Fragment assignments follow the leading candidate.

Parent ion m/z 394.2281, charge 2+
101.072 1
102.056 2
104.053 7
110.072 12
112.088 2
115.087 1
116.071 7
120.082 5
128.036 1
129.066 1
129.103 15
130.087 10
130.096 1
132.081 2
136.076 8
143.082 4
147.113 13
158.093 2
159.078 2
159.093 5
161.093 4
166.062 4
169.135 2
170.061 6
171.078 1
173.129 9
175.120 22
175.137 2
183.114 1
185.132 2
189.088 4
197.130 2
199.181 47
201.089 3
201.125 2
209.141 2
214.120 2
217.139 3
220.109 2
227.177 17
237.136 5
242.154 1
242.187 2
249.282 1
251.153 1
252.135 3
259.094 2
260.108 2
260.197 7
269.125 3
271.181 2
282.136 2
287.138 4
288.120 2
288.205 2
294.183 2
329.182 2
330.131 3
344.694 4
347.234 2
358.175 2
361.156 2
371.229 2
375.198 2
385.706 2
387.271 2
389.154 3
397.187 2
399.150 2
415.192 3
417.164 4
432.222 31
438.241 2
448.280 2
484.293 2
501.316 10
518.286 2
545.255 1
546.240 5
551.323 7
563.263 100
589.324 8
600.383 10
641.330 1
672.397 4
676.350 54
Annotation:
- y1, 147.113
- y2, 294.183
- y4, 438.241
- y5, 551.323
- y6(2+), 344.694
- b2, 237.136
- y1-H2O, 129.103
- y1-NH3, 130.087
- a2, 209.141
- Imm-H, 110.072
- Imm-F, 120.082
Peptide matches:
1) VHLGSFK (prob. 90%)
Modified residues: none
Molecular formula: C37H58N10O9
Calculated mass: 786.4388 Da
Share of listed intensity explained: 14%
Protein match: Mitochondrial protein import protein ZIM17 (ZIM17, P42844)
Location: 57-63
Protein's organism: Saccharomyces cerevisiae

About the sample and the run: The analysed material came from Saccharomyces cerevisiae. Recorded for this sample: material: mitochondria; genotype: wild type; method: Orbitrap Exploris 480, DDA positive mode. Digested with trypsin. Fragmentation type: HCD.